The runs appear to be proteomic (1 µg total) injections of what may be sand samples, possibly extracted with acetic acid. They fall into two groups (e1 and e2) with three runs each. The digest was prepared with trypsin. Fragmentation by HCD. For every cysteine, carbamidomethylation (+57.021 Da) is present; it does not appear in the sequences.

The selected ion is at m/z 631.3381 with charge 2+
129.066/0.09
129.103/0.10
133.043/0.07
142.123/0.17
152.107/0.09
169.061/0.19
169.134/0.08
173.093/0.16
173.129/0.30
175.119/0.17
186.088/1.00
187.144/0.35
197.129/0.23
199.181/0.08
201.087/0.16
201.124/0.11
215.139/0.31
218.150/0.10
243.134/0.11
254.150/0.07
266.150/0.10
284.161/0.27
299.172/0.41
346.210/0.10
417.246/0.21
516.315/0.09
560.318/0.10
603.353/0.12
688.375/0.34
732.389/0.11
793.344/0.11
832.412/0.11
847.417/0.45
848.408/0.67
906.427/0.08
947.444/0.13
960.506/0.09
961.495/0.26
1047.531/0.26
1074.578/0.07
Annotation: y2 218.150; y3 346.210; y4 417.246; y5 516.315; y6 603.353; y7 732.389; y8 847.417; y9 960.506; y10 1047.531; b2 215.139; y1-H2O 129.103; y2-NH3 201.124; b2-H2O 197.129; b3-H2O 284.161; a2 187.144; internal VAQ 299.172
Leading candidate: LTSIDESVAQAK
Estimated confidence: 0.99
PTMs: none | Formula: C53H92N14O21 | Monoisotopic mass: 1260.6561 Da | Matched intensity: 41% | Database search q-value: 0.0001 | Order taken from the database: L1-T2, A11-K12